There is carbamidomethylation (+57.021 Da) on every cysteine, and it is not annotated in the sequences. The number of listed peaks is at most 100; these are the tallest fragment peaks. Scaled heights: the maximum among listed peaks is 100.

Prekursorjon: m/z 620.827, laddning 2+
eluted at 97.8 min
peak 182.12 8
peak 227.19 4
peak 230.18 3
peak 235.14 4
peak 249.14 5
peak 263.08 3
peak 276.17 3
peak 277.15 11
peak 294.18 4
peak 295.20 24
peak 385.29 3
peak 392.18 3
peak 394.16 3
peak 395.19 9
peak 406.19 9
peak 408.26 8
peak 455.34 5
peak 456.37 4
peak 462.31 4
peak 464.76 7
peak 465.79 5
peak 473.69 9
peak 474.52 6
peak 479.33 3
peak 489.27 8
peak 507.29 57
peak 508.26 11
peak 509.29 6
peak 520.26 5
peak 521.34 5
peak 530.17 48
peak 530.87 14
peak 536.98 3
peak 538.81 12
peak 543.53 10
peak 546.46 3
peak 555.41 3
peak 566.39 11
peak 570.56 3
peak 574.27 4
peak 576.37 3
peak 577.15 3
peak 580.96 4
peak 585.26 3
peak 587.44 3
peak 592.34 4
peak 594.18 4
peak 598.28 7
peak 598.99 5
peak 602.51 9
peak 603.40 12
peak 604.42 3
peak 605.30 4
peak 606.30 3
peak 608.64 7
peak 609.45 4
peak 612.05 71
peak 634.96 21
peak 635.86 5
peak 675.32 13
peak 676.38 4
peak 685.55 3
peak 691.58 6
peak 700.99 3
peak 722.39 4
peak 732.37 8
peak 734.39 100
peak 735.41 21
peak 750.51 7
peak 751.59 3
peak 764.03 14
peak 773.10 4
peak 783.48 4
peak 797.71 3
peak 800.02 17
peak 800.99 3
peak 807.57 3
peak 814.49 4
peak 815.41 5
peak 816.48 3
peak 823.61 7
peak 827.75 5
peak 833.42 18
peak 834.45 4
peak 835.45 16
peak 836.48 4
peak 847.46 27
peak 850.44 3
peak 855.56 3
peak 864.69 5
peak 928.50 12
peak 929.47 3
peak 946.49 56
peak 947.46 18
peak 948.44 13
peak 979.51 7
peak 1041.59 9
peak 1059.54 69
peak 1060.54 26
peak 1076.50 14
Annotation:
182.12 → y1
249.14 → a2
277.15 → b2
295.20 → y2
406.19 → b3
408.26 → y3
479.33 → a4
489.27 → b4-H2O
507.29 → b4
508.26 → b4+i
509.29 → y4
566.39 → y5
612.05 → precursor-H2O(2+)
675.32 → b6
676.38 → b6+i
732.37 → b7
734.39 → y7
735.41 → y7+i
815.41 → b8-H2O
816.48 → b8-H2O+i
833.42 → b8
834.45 → b8+i
835.45 → y8
836.48 → y8+i
928.50 → b9-H2O
929.47 → b9-H2O+i
946.49 → b9
947.46 → b9+i
1041.59 → b10-H2O
1059.54 → b10
1060.54 → b10+i
Top hit: IYETPAGTILY, high, 99%
Formula: C59H89N11O18 | Theoretical neutral mass: 1239.6387 Da | Species: Homo sapiens | Precursor neutral mass: 1239.639 Da

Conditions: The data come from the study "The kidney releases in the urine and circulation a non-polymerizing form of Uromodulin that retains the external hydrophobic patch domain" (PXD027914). The sample analysed here came from Homo sapiens. Conditions of this sample: method: Orbitrap Fusion Lumos, chymotrypsin digest, CID. Digestion of the proteins employed chymotrypsin. Fragmentation was carried out by CID. MS2 resolution: low (0.5 m/z tolerance).